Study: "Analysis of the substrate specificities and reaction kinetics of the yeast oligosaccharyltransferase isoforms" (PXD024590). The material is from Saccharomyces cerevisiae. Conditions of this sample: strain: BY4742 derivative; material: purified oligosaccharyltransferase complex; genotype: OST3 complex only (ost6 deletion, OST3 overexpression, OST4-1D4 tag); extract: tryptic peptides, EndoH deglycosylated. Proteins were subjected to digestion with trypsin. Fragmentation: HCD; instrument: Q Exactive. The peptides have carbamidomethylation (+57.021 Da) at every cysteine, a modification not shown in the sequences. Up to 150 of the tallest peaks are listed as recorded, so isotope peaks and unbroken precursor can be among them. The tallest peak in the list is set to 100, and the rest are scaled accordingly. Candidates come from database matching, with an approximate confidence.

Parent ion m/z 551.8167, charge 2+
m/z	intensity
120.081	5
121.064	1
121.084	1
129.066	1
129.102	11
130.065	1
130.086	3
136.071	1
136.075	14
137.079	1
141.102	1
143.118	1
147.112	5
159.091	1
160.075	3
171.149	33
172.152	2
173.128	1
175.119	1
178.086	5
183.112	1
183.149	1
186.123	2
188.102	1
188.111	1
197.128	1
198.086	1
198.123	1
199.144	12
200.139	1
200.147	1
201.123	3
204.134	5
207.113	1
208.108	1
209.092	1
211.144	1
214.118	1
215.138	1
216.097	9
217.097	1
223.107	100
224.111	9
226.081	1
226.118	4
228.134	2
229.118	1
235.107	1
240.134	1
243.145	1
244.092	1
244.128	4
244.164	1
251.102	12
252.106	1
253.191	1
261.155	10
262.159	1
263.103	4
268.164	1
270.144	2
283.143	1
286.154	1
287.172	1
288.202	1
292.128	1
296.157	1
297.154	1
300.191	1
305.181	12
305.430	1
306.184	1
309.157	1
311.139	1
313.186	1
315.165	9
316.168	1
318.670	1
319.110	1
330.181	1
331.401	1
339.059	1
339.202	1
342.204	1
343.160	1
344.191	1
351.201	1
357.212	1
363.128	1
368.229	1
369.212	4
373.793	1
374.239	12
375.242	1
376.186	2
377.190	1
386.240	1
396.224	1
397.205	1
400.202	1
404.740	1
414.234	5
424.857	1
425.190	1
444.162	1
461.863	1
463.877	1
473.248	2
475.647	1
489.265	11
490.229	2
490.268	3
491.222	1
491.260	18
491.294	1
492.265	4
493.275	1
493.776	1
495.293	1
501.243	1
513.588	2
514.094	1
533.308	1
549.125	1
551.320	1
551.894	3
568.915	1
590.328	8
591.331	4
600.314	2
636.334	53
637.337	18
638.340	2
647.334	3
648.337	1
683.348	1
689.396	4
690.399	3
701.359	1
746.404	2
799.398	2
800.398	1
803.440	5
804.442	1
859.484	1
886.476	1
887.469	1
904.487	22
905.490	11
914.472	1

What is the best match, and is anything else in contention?
VVTNVVWTGK [0.99]

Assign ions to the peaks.
129.102	y(1)-H2O
130.086	y(1)-NH3
147.112	y(1)
159.091	immonium W
171.149	a(2)
172.152	a(2) 13C
186.123	y(2)-H2O
199.144	b(2)
200.147	b(2) 13C
204.134	y(2)
287.172	y(3)-H2O
297.154	internal VTN-H2O
300.191	b(3)
305.181	y(3)
306.184	y(3) 13C
313.186	internal NVV
315.165	internal VTN
316.168	internal VTN 13C
386.240	a(4)
396.224	b(4)-H2O
397.205	b(4)-NH3
414.234	b(4)
473.248	y(4)-H2O
491.260	y(4)
492.265	y(4) 13C
493.275	y(9)-H2O²⁺
493.776	y(9)-H2O²⁺ 13C
495.293	b(5)-H2O
590.328	y(5)
591.331	y(5) 13C
689.396	y(6)
690.399	y(6) 13C
803.440	y(7)
804.442	y(7) 13C
886.476	y(8)-H2O
904.487	y(8)
905.490	y(8) 13C